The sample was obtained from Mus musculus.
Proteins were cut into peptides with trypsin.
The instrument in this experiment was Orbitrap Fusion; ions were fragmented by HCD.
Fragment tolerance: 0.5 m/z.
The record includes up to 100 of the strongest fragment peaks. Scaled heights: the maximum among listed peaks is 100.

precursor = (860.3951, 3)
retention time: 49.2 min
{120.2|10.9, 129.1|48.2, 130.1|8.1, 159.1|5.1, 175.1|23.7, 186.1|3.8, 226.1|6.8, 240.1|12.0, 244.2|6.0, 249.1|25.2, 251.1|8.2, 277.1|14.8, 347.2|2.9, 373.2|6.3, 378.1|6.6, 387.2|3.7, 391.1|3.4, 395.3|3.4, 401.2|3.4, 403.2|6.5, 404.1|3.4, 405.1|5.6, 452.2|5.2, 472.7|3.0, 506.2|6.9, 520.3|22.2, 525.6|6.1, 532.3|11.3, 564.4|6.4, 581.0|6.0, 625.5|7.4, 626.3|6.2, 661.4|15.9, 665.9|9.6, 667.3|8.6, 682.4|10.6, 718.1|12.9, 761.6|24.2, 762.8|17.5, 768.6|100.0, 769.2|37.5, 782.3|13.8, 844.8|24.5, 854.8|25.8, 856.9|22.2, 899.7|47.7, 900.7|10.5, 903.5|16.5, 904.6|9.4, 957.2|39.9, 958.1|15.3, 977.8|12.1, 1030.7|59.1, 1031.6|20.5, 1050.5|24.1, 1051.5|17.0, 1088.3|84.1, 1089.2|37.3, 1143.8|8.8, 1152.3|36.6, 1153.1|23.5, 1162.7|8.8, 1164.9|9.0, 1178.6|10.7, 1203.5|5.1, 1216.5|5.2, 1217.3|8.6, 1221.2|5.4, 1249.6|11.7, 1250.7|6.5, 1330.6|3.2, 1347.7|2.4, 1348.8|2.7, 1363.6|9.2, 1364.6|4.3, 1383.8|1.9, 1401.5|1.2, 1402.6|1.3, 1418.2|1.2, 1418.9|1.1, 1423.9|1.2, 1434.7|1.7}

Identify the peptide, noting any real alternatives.
FEKDFDFESANAQFNKEEIDR 99%

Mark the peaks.
175.1 y1
403.2 y3
532.3 y4
661.4 y5
395.3 y6 2+
903.5 y7
452.2 y7 2+
1050.5 y8
1178.6 y9
1249.6 y10
625.5 y10 2+
1363.6 y11
682.4 y11 2+
1434.7 y12
718.1 y12 2+
761.6 y13 2+
899.7 y15 2+
957.2 y16 2+
1030.7 y17 2+
1088.3 y18 2+
1152.3 y19 2+
768.6 y19 3+
277.1 b2
405.1 b3
520.3 b4
667.3 b5
782.3 b6
1330.6 b11
665.9 b11 2+
1203.5 b20 2+
387.2 b3-H2O
249.1 a2
904.6 y7 isotope
1051.5 y8 isotope
1250.7 y10 isotope
1364.6 y11 isotope

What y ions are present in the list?
y1, y3, y4, y5, y6, y7, y8, y9, y10, y11, y12, y13, y15, y16, y17, y18 and y19.

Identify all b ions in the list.
b2, b3, b4, b5, b6, b11 and b20.